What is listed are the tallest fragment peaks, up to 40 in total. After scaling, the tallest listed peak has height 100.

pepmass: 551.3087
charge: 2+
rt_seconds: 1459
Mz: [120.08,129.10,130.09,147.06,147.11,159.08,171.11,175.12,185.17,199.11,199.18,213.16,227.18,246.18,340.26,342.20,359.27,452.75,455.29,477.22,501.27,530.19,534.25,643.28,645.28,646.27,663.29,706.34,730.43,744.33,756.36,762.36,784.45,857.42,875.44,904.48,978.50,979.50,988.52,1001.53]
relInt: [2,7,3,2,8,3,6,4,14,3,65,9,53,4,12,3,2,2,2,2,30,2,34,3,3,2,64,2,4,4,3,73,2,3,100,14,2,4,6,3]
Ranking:
#1 LIIVEGC[+71.0371]QR, probability 75%
Assignments:
875.44: y7
762.36: y6
199.18: a2
663.29: y5
227.18: b2
534.25: y4
185.17: int(IV-CO)
340.26: b3
213.16: int(IV)
988.52: y8
175.12: y1
645.28: y5-H2O
342.20: int(IVE)
477.22: y3
455.29: int(IIVE)

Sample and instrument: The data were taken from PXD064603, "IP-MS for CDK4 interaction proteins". Organism: Homo sapiens. The sample: strain: HEK-293T; material: cells; genotype: Flag empty vector; treatment: anti-Flag immunoprecipitation; time: 48 h after transfection; extract: Flag M2-agarose pull-down, SDS-PAGE. Digestion: trypsin. The mass spectrometer used was Orbitrap Fusion Lumos, with HCD as the fragmentation method.